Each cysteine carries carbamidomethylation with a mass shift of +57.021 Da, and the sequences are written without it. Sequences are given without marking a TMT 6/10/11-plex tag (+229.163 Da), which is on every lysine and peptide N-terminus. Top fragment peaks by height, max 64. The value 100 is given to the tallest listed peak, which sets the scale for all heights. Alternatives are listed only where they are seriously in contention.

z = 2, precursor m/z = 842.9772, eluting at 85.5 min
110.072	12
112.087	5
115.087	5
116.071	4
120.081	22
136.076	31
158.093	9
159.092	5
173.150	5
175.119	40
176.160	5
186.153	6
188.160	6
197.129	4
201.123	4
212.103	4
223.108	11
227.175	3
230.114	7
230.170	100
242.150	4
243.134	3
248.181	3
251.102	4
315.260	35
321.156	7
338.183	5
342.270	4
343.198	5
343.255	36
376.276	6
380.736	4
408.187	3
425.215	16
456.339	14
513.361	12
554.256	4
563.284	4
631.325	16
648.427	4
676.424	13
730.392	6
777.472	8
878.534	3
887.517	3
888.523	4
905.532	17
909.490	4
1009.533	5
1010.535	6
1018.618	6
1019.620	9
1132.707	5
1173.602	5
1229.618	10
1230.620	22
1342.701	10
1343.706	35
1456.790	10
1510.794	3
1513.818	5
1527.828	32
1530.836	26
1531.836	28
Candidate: ILGYTQLLESYR [0.99]
Calculated monoisotopic mass: 1683.9399 Da | Bonds covered: 11 of 11 | Protein match: 26S proteasome non-ATPase regulatory subunit 6 (Rpn7, Q9V3G7) | Precursor neutral mass: 1683.940 Da | Residues the ladder does not order: none
What each peak is: 175.119 -> y1; 338.183 -> y2; 425.215 -> y3; 554.256 -> y4; 1009.533 -> y8; 1229.618 -> y10; 1342.701 -> y11; 343.255 -> b1; 456.339 -> b2; 513.361 -> b3; 676.424 -> b4; 777.472 -> b5; 905.532 -> b6; 1018.618 -> b7; 158.093 -> y1-NH3; 321.156 -> y2-NH3; 408.187 -> y3-NH3; 887.517 -> b6-H2O; 315.260 -> a1; 648.427 -> a4; 343.198 -> internal-TQL; 112.087 -> immonium R-NH3; 136.076 -> immonium Y; 230.170 -> tag ion

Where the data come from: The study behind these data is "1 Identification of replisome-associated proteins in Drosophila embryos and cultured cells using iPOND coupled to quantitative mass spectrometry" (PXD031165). The sample material stems from Drosophila melanogaster. The sample: extract: iPOND streptavidin pull-down of EdU-labelled nascent chromatin; multiplexed conditions: EdU pulse and thymidine chase replicates. Peptides were generated by digestion with trypsin. Frag. method: HCD.